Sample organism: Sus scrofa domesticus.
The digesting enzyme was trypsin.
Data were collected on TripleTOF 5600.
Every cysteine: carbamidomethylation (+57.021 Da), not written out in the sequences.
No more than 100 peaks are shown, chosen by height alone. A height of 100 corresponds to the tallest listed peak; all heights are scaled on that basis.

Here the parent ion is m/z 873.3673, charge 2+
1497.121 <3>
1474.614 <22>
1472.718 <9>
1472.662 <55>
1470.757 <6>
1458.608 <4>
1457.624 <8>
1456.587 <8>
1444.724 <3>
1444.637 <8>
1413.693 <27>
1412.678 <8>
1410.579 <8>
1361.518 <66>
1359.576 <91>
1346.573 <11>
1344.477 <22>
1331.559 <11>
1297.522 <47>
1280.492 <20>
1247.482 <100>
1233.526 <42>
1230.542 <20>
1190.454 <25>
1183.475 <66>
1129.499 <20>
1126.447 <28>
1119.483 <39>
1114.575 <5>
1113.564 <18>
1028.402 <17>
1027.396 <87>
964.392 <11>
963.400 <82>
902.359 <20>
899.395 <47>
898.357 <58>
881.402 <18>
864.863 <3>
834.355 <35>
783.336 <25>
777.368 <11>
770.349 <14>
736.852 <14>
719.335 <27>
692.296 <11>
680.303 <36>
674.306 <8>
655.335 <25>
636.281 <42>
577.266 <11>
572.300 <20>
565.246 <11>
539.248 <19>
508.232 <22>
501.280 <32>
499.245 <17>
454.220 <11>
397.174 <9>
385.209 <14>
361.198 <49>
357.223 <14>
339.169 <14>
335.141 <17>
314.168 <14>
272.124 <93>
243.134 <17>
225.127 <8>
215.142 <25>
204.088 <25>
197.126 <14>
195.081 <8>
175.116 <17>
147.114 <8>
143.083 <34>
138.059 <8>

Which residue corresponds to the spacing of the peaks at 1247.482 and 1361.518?
The interval measures 114.036 and matches asparagine (N), residue mass 114.043.

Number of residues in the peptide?
Number of residues: 15.

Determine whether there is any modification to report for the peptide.
Yes, this peptide has oxidation on M10 and oxidation on M13.

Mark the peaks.
1247.482,y10+
272.124,b3+
1027.396,y8+
963.400,b9+
1361.518,y11+
1183.475,y10-CH4SO+
898.357,y7+
361.198,y2+
1297.522,y11-CH4SO+
636.281,y5+
834.355,y7-CH4SO+
143.083,b2+
719.335,b7+
1190.454,y9+
783.336,y6+
508.232,y3+
1474.614,y12+
1344.477,y11-NH3+
539.248,b6-NH3+
175.116,y1+
243.134,EL internal
499.245,b5+
1028.402,y8+ isotope
385.209,b4+
1456.587,y12-H2O+
864.863,precursor-NH3++

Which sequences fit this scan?
  AAELNGYEDM[Oxidation]GAM[Oxidation]WR	high, 99%